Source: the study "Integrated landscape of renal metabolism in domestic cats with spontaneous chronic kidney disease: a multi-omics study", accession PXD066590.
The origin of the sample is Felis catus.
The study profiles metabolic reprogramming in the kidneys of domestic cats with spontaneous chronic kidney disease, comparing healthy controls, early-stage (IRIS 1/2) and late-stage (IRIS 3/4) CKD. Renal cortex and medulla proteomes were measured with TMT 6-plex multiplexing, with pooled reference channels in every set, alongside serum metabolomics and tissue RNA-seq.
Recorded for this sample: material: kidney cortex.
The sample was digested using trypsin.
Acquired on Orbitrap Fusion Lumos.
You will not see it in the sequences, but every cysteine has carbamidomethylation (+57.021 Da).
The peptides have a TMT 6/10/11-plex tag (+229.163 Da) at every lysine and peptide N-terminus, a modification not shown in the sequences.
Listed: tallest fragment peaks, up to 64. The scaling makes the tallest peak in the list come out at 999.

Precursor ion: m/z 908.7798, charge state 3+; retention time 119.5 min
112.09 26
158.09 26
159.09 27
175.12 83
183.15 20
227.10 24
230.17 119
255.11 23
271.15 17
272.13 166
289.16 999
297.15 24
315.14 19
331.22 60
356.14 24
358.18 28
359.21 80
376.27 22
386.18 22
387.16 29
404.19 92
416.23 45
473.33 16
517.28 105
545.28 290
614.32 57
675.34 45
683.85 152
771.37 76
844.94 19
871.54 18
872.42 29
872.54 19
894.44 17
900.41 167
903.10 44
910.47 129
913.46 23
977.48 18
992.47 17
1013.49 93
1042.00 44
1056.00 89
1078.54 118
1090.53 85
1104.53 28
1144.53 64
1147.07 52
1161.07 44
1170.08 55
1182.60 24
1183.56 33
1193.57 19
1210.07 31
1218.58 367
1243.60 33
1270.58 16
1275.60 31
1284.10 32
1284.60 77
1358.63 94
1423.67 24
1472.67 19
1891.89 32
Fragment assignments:
- y2, 289.16
- b19²⁺, 1218.58
- b3, 545.28
- b6, 900.41
- y2-NH3, 272.13
- y11²⁺, 683.85
- y8, 910.47
- whole tag, 230.17
- b10, 1358.63
- b7, 1013.49
- y3, 404.19
- b16²⁺, 1056.00
- y18²⁺, 1090.53
- y1, 175.12
- b1, 359.21
- b5, 771.37
- b8, 1144.53
- a1, 331.22
- y5, 614.32
- b2, 416.23
- y11-NH3²⁺, 675.34
- parent-NH3³⁺, 903.10
- b18²⁺, 1161.07
- y17²⁺, 1042.00
- y20²⁺, 1183.56
- b9, 1243.60
- b19-NH3²⁺, 1210.07
- b20²⁺, 1275.60
- a6, 872.42
- y3-NH3, 387.16
- b17²⁺, 1104.53
- W immonium, 159.09
- R-NH3 immonium, 112.09
- y1-NH3, 158.09
- internal EP, 227.10
- internal PAQ, 297.15
- internal EPE, 356.14
- y3-H2O, 386.18
- b11, 1472.67
- y16²⁺, 977.48
- y2-H2O, 271.15
Candidate peptides:
1) EGEPEELMVDNWRPAQPLN[+0.9840]NR, high, 99%
Modified residues: deamidation on N19
Elemental formula: C114[13C]4H183N32[15N]O39S
Calculated monoisotopic mass: 2723.3176 Da
Mass error: -0.0 ppm
Intensity explained: 83%
Backbone bonds with an ion: 17 of 20
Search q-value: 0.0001
Protein match: Carbonic anhydrase (CA2, A0ABI7XXQ5)
Position in protein: 236-256
Neutral mass: 2723.318 Da